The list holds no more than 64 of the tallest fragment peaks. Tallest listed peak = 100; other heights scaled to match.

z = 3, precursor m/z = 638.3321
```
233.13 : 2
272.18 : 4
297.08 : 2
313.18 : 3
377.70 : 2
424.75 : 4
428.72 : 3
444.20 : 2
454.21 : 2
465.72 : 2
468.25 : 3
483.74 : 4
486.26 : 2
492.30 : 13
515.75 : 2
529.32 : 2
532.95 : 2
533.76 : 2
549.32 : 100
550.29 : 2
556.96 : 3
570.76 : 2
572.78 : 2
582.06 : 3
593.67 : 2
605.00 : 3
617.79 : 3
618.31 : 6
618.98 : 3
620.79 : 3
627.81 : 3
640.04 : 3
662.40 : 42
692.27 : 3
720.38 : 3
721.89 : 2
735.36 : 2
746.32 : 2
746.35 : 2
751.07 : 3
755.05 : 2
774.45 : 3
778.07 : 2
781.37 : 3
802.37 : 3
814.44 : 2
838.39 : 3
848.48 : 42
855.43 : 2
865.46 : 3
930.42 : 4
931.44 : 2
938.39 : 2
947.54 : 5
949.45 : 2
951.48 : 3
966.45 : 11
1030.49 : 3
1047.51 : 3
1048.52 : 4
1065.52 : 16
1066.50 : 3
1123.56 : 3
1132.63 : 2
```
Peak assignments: y4 = 492.30 | y5 = 549.32 | y6 = 662.40 | y7 = 848.48 | y7++ = 424.75 | y8 = 947.54 | y10 = 1132.63 | b6 = 618.31 | b7 = 781.37 | b8 = 838.39 | b9 = 966.45 | b10 = 1065.52 | b5-H2O = 486.26 | b10-H2O = 1047.51 | b10-H2O M+1 = 1048.52
Potential peptides:
- LSTTTNYGQVWIGGFIR - confident
Modified residues: none
Formula: C88H133N23O25
Monoisotopic mass: 1911.9843 Da
Explained intensity: 66%
Bond coverage: 8 of 16
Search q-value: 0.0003
Protein: PRG3 protein (PRG3, A4IFU0)
Measured neutral mass: 1911.974 Da

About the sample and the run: Sample source (organism): Bos taurus. Sample conditions: material: feces; setting: rewilded free-ranging herd, forest and coastal foraging; extract: microbial cell protein, in-gel tryptic digest. Peptides were generated by digestion with trypsin. Data were collected on timsTOF Pro.